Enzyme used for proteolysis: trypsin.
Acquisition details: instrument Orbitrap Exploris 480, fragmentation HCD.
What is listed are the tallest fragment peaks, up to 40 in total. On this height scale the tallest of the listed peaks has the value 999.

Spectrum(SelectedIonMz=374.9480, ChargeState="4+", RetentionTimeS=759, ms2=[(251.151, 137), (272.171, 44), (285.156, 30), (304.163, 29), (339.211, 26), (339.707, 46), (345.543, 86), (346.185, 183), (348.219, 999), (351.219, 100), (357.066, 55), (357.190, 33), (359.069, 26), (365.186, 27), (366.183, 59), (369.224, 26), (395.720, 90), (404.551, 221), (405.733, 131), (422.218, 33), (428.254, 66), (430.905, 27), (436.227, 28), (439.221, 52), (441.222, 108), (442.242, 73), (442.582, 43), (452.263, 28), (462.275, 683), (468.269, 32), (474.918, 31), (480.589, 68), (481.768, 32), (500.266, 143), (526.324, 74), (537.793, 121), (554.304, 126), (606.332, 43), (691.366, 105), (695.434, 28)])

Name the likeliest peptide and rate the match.
GDLHGNIVHLHER, confident

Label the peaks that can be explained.
y(2) (304.163), y(3) (441.222), y(4) (554.304), y(5) (691.366), y(5)²⁺ (346.185), y(6)²⁺ (395.720), y(7)²⁺ (452.263), y(9)²⁺ (537.793), y(10)²⁺ (606.332), y(10)³⁺ (404.551), y(11)³⁺ (442.242), y(12)³⁺ (480.589), int. GNI (285.156), int. LHGN (422.218)

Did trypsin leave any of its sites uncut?
It has none.

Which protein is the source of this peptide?
Pyruvate carboxylase (pyc, Q1D5L2), residues 223 to 235.